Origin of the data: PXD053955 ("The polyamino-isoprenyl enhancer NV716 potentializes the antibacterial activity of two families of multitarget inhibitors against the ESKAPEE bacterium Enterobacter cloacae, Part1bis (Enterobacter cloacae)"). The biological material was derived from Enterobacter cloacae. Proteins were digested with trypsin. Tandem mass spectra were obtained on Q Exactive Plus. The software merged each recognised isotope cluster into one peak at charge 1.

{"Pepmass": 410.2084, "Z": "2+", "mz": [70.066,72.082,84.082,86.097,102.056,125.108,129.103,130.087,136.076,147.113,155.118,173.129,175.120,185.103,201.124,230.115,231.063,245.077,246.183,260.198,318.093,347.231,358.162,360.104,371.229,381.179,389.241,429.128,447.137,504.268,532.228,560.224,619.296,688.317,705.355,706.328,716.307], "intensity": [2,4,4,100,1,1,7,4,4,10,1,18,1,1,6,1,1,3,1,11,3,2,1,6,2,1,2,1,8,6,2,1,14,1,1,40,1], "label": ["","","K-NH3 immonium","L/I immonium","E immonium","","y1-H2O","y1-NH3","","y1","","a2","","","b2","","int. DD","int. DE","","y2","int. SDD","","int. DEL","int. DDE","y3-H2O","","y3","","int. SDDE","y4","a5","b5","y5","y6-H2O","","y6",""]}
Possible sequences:
1. LSDDELK (confidence 0.60)
2. ISDDELK (confidence 0.35)
Precursor neutral mass: 818.402 Da